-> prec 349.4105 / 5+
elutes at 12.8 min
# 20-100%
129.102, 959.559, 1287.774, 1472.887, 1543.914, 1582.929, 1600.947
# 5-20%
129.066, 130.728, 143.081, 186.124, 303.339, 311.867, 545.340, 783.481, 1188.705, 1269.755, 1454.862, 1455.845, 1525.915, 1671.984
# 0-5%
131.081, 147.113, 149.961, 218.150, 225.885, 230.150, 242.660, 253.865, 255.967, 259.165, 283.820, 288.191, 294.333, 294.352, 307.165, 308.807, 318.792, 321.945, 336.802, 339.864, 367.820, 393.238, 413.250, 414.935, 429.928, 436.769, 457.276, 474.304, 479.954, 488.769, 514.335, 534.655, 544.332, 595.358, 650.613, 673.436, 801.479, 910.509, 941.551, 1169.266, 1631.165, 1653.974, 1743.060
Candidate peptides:
  AAGAGKVTKSAQKAQKAK (99%)
Mods: none | Elemental formula: C74H135N25O23 | Theoretical neutral mass: 1742.0163 Da | Share of listed intensity explained: 74% | Residues whose order the peaks leave open: G5-K6, A11-Q12, Q15-K16
Labelled peaks:
y16: 1600.947
y14: 1472.887
y15: 1543.914
y1-H2O: 129.102
y12: 1287.774
y9: 959.559
y16-H2O: 1582.929
y11: 1188.705
y15-H2O: 1525.915
int. AG: 129.066
int. GK: 186.124
y12-H2O: 1269.755
y5: 545.340
y17: 1671.984
b2: 143.081
y8^2: 436.769
y9-H2O: 941.551
y1: 147.113
y17-H2O: 1653.974
y2: 218.150
y10^2: 544.332
int. TK: 230.150
y6: 673.436
y4: 474.304
y12^3: 429.928
y4-NH3: 457.276

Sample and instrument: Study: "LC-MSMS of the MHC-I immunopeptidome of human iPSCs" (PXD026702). The sample comes from Homo sapiens. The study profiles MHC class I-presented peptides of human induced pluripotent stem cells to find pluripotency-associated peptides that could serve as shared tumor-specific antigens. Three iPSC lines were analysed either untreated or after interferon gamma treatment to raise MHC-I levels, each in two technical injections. The sample: strain: Fibro-iPSC; material: cells; treatment: untreated; extract: MHC class I immunoprecipitation (W6/32). The analysis was done without digesting the sample with a protease. Spectrometer: Q Exactive HF.